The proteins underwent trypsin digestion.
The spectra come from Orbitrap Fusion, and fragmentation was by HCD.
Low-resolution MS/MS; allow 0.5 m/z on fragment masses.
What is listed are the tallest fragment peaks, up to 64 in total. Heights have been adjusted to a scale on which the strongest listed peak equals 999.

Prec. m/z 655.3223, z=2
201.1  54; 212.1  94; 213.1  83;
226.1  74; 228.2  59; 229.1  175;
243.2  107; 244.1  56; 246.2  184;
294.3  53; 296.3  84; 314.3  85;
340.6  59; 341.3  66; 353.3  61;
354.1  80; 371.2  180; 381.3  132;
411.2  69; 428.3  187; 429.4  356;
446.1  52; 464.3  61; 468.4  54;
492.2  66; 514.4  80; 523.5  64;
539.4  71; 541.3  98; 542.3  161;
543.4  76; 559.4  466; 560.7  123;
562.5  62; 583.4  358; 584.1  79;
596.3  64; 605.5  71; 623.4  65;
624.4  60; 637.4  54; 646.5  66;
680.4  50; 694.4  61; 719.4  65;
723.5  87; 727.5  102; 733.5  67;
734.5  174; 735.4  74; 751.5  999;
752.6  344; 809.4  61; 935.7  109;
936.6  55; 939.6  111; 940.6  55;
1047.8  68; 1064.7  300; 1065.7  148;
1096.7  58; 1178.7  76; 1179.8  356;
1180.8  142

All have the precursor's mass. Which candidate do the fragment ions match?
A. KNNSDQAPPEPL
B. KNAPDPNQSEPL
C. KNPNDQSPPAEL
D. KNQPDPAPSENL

D

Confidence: 0.99
Explained peaks:
  246.2 y2
  559.4 y5
  727.5 y7
  939.6 y9
  243.2 b2
  371.2 b3
  468.4 b4
  583.4 b5
  680.4 b6
  751.5 b7
  935.7 b9
  1064.7 b10
  1178.7 b11
  542.3 y5-NH3
  353.3 b3-H2O
  733.5 b7-H2O
  734.5 b7-NH3
  1047.8 b10-NH3
  646.5 prec-H2O 2+
  543.4 y5-NH3 M+1
  735.4 b7-NH3 M+1
  752.6 b7 M+1
  936.6 b9 M+1
  940.6 y9 M+1
  1065.7 b10 M+1